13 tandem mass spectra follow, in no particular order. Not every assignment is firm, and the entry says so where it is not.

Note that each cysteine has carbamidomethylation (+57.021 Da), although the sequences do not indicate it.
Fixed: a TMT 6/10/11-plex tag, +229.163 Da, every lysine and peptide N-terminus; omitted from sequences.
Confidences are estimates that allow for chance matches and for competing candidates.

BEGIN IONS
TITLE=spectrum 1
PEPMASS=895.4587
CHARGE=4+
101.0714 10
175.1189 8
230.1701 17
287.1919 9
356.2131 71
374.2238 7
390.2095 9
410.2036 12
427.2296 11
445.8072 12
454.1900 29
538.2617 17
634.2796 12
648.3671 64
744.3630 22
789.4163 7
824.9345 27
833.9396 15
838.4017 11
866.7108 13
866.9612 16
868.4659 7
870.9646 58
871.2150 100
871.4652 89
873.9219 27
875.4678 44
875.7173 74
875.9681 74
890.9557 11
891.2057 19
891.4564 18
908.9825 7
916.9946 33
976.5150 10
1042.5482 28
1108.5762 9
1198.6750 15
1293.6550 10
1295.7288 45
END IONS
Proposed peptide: GS(ph)PTPSGTRPTAGQAAPPSQQPPKPQEQSR 90%
PTMs: phosphorylation on S2
Mass error: +0.4 ppm
Bond coverage: 11 of 29
Taxon: Rattus norvegicus
Residues the ladder does not order: P3-T4, P5-A15, P18-Q21, P23-K24, P25-E27, Q28-S29
Marked peaks:
101.0714: immonium Q
175.1189: y1
230.1701: intact tag
287.1919: b1
356.2131: b2-98
390.2095: y3
410.2036: internal PPSQ
454.1900: b2
538.2617: internal PPSQQ
634.2796: b4-18
648.3671: y9(2+)
744.3630: y6
789.4163: b15-98(2+)
824.9345: b16-98(2+)
838.4017: b15(2+)
868.4659: y13(2+)
870.9646: prec-98(4+)
871.2150: prec-98(4+) M+1
871.4652: prec-98(4+) M+2
873.9219: b16(2+)
890.9557: prec-18(4+)
891.2057: prec-17(4+)
891.4564: prec-17(4+) M+1
916.9946: y14(2+)
976.5150: y26(3+)
1042.5482: y28(3+)
1198.6750: y8
1295.7288: y9

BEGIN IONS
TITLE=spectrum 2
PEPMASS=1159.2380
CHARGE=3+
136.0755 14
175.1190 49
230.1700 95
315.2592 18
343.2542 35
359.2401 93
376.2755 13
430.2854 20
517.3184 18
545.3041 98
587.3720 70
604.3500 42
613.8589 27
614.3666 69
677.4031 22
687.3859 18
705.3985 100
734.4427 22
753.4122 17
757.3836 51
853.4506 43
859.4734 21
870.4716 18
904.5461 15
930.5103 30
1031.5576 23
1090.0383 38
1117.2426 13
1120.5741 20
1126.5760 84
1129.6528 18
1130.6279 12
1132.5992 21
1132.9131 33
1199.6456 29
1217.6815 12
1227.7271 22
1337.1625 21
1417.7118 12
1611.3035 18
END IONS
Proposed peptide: LSSSTPGATVS(ph)PSSSDAEYDKLPDADLAR 95%
PTMs: phosphorylation on S11
Mass error: +3.2 ppm
Bond coverage: 18 of 28
Residues the ladder does not order: P6-G7, P12-D16, A17-E18, Y19-D20, P23-D24, A25-D26, L27-A28
Marked peaks:
136.0755: immonium Y
175.1190: y1
230.1700: intact tag
315.2592: a1
343.2542: b1
359.2401: y3
430.2854: b2
517.3184: b3
545.3041: y5
604.3500: b4
614.3666: y9(2+)
677.4031: a5
687.3859: b5-18
705.3985: b5
753.4122: y11(2+)
757.3836: y7
853.4506: y13(2+)
859.4734: b7
870.4716: y8
930.5103: b8
1031.5576: b9
1090.0383: y18(2+)
1126.5760: prec-98(3+)
1130.6279: b10
1199.6456: b11-98
1227.7271: y9
1337.1625: y24-98(2+)

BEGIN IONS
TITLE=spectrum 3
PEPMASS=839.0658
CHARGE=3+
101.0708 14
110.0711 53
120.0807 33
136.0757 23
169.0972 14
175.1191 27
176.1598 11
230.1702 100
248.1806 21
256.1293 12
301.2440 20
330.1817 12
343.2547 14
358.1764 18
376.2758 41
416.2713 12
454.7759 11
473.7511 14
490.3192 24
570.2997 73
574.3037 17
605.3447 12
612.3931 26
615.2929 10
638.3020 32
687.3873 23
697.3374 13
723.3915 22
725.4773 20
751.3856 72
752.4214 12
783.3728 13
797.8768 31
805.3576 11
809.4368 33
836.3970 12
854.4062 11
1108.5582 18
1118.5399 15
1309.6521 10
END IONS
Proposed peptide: SM(ox)SSIPPYPASSLAGSS(ph)PPGSGR 70%; or SM(ox)SSIPPYPASSLAGS(ph)SPPGSGR 20%
The peaks do not settle the modification site.
Marked peaks (first sequence):
136.0757: immonium Y
175.1191: y1
230.1702: intact tag
256.1293: internal PAS
358.1764: internal PPY
570.2997: y6
574.3037: b4-64
638.3020: b4
687.3873: b5-64
723.3915: a5
751.3856: b5
783.3728: y9-98
854.4062: y10-98
1108.5582: b8
1309.6521: y15-98

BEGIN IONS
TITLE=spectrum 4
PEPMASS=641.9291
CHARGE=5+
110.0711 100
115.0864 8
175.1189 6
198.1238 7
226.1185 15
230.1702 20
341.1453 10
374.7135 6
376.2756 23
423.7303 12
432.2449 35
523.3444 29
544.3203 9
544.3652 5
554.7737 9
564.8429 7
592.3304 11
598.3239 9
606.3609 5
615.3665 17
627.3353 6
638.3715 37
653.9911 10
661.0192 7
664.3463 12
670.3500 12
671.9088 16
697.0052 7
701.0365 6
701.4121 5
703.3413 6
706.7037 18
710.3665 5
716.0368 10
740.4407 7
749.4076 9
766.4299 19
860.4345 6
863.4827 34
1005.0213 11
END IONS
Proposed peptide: KEIQNGTLHES(ph)DSEHVPQDFK 55%; or KEIQNGTLHESDS(ph)EHVPQDFK 40%
The peaks do not settle the modification site.
Taxon: Rattus norvegicus
Marked peaks (first sequence):
110.0711: immonium H
198.1238: internal PQ-28
226.1185: internal PQ
230.1702: intact tag
341.1453: internal PQD
374.7135: y4-18(2+)
376.2756: y1
423.7303: y5-17(2+)
432.2449: y5(2+)
523.3444: y2
564.8429: b6(2+)
606.3609: b7-18(2+)
615.3665: b7(2+)
638.3715: y3
671.9088: b8(2+)
740.4407: b9(2+)
749.4076: y4-17
766.4299: y4
863.4827: y5
1005.0213: b14-98(2+)

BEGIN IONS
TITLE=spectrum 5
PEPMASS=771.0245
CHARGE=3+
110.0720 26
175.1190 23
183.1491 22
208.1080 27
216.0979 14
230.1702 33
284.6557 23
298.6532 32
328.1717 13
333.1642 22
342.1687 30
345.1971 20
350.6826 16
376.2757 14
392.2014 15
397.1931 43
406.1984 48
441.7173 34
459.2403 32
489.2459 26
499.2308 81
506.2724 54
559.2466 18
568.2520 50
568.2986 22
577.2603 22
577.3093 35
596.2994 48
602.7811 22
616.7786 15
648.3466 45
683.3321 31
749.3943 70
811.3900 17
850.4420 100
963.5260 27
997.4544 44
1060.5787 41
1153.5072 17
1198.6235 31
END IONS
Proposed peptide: DNHSQADSS(ph)PLTTAAPFSR 85%; or DNHSQADS(ph)SPLTTAAPFSR 10%
The peaks do not settle the modification site.
PTMs: phosphorylation on S9
Mass error: +1.6 ppm
Bond coverage: 15 of 18
Taxon: Rattus norvegicus
Residues the ladder does not order: S8-S9, P16-S18
Marked peaks (first sequence):
110.0720: immonium H
175.1190: y1
216.0979: internal SQ
230.1702: intact tag
298.6532: b3(2+)
333.1642: b4-18(2+)
342.1687: b4(2+)
345.1971: b1
397.1931: b5-18(2+)
406.1984: b5(2+)
441.7173: b6(2+)
459.2403: b2
489.2459: y4-17
499.2308: b7(2+)
506.2724: y4
568.2986: a3
577.2603: b9-98(2+)
577.3093: y5
596.2994: b3
648.3466: y6
683.3321: b4
749.3943: y7
811.3900: b5
850.4420: y8
963.5260: y9
997.4544: b7
1060.5787: y10
1153.5072: b9-98

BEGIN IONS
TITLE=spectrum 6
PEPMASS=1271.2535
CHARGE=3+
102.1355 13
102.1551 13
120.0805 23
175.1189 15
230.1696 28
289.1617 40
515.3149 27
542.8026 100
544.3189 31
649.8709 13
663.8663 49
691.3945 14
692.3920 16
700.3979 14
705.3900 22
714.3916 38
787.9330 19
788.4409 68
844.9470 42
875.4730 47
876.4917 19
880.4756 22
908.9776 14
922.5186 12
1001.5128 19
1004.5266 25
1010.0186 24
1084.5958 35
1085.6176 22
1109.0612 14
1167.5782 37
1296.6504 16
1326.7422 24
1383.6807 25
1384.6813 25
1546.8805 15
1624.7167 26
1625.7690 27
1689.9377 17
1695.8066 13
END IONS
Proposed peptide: ERPPFIDLETFNAGSDAGSDS(ph)EYESPFVGVGGR 50%; or ERPPFIDLETFNAGSDAGS(ph)DSEYESPFVGVGGR 45%
The peaks do not settle the modification site.
Taxon: Rattus norvegicus
Marked peaks (first sequence):
120.0805: immonium F
175.1189: y1
230.1696: intact tag
289.1617: y3
515.3149: b2
542.8026: b7(2+)
544.3189: y6
663.8663: b9(2+)
691.3945: y7
692.3920: b4-17
705.3900: b10-18(2+)
714.3916: b10(2+)
787.9330: b11(2+)
788.4409: y8
844.9470: b12(2+)
875.4730: y9
880.4756: b13(2+)
908.9776: b14(2+)
1004.5266: y10
1010.0186: b16(2+)
1084.5958: b7
1167.5782: y11
1326.7422: b9
1624.7167: y16-98

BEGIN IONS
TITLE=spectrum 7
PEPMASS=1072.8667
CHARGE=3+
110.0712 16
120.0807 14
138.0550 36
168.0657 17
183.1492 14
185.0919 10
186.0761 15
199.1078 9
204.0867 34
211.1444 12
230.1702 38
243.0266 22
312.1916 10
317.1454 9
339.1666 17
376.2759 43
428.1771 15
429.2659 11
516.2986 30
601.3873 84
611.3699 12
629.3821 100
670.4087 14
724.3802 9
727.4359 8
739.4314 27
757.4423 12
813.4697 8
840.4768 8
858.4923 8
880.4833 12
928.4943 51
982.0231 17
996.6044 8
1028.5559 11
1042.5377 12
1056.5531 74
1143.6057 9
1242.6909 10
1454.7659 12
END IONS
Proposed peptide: AQSLPSDQPTGTFSPLTTSDTSS(ph)PQK 90%
PTMs: phosphorylation on S23
Mass error: +4.4 ppm
Bond coverage: 8 of 25
Taxon: Rattus norvegicus
Residues the ladder does not order: A1-Q2, P5-S6, P9-S23, P24-Q25
Marked peaks:
120.0807: immonium F
183.1492: internal LP-28
185.0919: internal PS
199.1078: internal PT
211.1444: internal LP
230.1702: intact tag
312.1916: internal PLT
376.2759: y1
428.1771: internal PSDQ
429.2659: b2
516.2986: b3
601.3873: y3
611.3699: b4-18
629.3821: b4
670.4087: y4-98
757.4423: y5-98
813.4697: b6
858.4923: y6-98
928.4943: b7
1028.5559: a8
1056.5531: b8

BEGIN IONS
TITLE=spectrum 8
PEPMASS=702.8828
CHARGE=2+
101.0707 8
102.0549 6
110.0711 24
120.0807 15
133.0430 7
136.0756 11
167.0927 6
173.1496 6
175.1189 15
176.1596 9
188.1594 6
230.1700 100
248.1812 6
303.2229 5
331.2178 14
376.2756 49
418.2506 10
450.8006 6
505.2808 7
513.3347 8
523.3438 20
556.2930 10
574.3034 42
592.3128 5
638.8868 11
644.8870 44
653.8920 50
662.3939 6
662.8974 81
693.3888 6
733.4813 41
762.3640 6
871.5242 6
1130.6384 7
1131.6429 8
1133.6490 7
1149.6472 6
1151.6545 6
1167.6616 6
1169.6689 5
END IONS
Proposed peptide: TSSS(ph)PLFK 98%
PTMs: phosphorylation on S4
Mass error: +3.1 ppm
Bond coverage: 6 of 7
Taxon: Rattus norvegicus
Residues the ladder does not order: P5-L6
Marked peaks:
120.0807: immonium F
230.1700: intact tag
303.2229: a1
331.2178: b1
376.2756: y1
418.2506: b2
505.2808: b3
523.3438: y2
574.3034: b4-98
653.8920: prec-98(2+)
733.4813: y4

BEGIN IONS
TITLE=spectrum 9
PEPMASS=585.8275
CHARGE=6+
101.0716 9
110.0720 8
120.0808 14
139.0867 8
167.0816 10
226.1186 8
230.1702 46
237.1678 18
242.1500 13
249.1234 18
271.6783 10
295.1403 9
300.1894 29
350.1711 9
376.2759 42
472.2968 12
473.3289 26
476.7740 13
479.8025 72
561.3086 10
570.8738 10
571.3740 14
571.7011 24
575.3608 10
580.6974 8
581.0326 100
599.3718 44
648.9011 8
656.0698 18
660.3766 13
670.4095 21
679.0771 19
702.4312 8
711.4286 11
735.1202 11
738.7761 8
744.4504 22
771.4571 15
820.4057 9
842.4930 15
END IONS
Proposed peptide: ELEKPIQSKPQS(ph)PVIQATAGS(ph)PK 85%; or ELEKPIQS(ph)KPQSPVIQATAGS(ph)PK 15%
The peaks do not settle the modification site.
PTMs: phosphorylation on S12 and phosphorylation on S21
Mass error: +2.7 ppm
Bond coverage: 7 of 22
Taxon: Rattus norvegicus
Residues the ladder does not order: E1-L2, E3-K4, P5-Q7, S8-K9, P10-Q11, S12-S21
Marked peaks (first sequence):
101.0716: immonium Q
226.1186: internal PQ
230.1702: intact tag
237.1678: y2(2+)
242.1500: internal IQ
271.6783: y3-98(2+)
300.1894: y4-98(2+)
376.2759: y1
472.2968: b2
473.3289: y2
479.8025: b4(2+)
581.0326: b9(3+)
599.3718: y4-98
648.9011: b7(2+)
656.0698: b11(3+)
670.4095: y5-98
771.4571: y6-98
842.4930: y7-98

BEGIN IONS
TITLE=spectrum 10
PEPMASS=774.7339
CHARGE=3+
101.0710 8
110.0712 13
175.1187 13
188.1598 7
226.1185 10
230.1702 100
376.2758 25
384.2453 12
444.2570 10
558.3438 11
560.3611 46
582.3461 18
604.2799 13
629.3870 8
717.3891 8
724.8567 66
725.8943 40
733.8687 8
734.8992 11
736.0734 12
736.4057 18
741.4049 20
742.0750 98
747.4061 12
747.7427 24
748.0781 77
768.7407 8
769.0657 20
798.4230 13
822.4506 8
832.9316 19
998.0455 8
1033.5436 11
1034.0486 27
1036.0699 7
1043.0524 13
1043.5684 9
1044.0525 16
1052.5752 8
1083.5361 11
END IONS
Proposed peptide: PGPTPSATNVGSSGRS(ph)PSK 90%
PTMs: phosphorylation on S16
Mass error: +0.7 ppm
Bond coverage: 5 of 18
Taxon: Rattus norvegicus
Residues the ladder does not order: P1-G2, P3-T4, P5-R15, P17-S18
Marked peaks:
230.1702: intact tag
376.2758: y1
384.2453: b2
560.3611: y3
582.3461: b4
629.3870: y4-98
742.0750: prec-98(3+)
769.0657: prec-17(3+)
798.4230: b15(2+)
832.9316: b16-98(2+)

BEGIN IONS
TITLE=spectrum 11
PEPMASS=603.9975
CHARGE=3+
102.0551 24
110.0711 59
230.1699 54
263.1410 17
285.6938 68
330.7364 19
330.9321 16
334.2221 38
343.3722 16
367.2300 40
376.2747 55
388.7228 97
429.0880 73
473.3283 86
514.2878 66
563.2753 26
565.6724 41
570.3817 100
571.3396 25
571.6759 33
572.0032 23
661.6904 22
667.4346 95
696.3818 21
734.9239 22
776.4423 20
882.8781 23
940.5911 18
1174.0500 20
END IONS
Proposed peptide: HRPSS(ph)PATPPPK 90%; or HRPS(ph)SPATPPPK 10%
The peaks do not settle the modification site.
PTMs: phosphorylation on S5
Mass error: +0.1 ppm
Bond coverage: 5 of 11
Residues the ladder does not order: R2-T8
Marked peaks (first sequence):
110.0711: immonium H
230.1699: intact tag
285.6938: y3(2+)
334.2221: y4(2+)
367.2300: b1
376.2747: y1
388.7228: b5-98(2+)
473.3283: y2
563.2753: b8-18(2+)
570.3817: y3
571.3396: prec-98(3+)
571.6759: prec-98(3+) M+1
667.4346: y4
776.4423: b5-98

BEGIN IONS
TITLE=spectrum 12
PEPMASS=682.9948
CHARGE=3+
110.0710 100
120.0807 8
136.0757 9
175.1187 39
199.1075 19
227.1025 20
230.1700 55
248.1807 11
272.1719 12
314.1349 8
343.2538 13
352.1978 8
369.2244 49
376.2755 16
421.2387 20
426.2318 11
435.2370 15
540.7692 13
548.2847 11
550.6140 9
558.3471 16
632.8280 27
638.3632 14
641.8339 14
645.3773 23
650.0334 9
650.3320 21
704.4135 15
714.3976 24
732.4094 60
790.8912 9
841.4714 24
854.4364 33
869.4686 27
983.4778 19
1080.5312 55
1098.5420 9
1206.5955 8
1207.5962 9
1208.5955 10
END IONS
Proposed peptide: LSQSSHPESESLS(ph)PPR 85%; or LSQSSHPESES(ph)LSPPR 15%
The peaks do not settle the modification site.
PTMs: phosphorylation on S13
Mass error: +0.2 ppm
Bond coverage: 9 of 15
Taxon: Rattus norvegicus
Residues the ladder does not order: S2-Q3, P7-E8, S9-S13
Marked peaks (first sequence):
110.0710: immonium H
175.1187: y1
199.1075: internal PE-28
227.1025: internal PE
230.1700: intact tag
272.1719: y2
314.1349: internal PES
343.2538: b1
352.1978: y3-17
369.2244: y3
426.2318: b6-18(2+)
435.2370: b6(2+)
540.7692: y10-98(2+)
548.2847: b8(2+)
558.3471: b3
638.3632: y6-98
645.3773: b4
650.3320: prec-98(3+)
704.4135: a5
714.3976: b5-18
732.4094: b5
790.8912: b13-98(2+)
841.4714: a6
854.4364: y8-98
869.4686: b6
983.4778: y9-98
1080.5312: y10-98

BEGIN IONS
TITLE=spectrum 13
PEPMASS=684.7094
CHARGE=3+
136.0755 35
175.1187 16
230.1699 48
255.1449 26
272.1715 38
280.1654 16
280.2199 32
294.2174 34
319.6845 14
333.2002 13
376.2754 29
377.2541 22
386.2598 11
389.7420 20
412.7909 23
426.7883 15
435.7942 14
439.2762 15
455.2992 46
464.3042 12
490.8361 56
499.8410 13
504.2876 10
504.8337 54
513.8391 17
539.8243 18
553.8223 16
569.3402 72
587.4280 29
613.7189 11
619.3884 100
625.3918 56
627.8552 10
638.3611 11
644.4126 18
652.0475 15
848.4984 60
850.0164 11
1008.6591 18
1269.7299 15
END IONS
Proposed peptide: KPS(ph)VGVPLS(ph)PSLPR 99%
PTMs: phosphorylation on S3 and phosphorylation on S9
Mass error: +3.7 ppm
Bond coverage: 6 of 13
Taxon: Rattus norvegicus
Residues the ladder does not order: P2-G5, P7-S9, P10-L12
Marked peaks:
175.1187: y1
230.1699: intact tag
255.1449: y2-17
272.1715: y2
294.2174: b1(2+)
319.6845: y6-98(2+)
377.2541: b3-98(2+)
426.7883: b4-98(2+)
455.2992: b5-98(2+)
504.2876: b5(2+)
504.8337: b6-98(2+)
553.8223: b6(2+)
569.3402: y5
587.4280: b1
638.3611: y6-98
652.0475: prec-98(3+)
848.4984: y8-98
1008.6591: b6-98

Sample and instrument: The material is from Rattus norvegicus. The study asks how glucose stimulation changes protein phosphorylation and kinase activity over time in insulin-secreting rat beta-cells. INS-1E cells were exposed to high glucose (16.7 mM) or kept at low glucose (2.5 mM) for 5, 30 and 60 min. Samples were TMT10plex-multiplexed, so each run holds several conditions, and both phospho-enriched and non-enriched fractions were analysed. Digest: trypsin. The peptides were measured on LTQ Orbitrap Elite.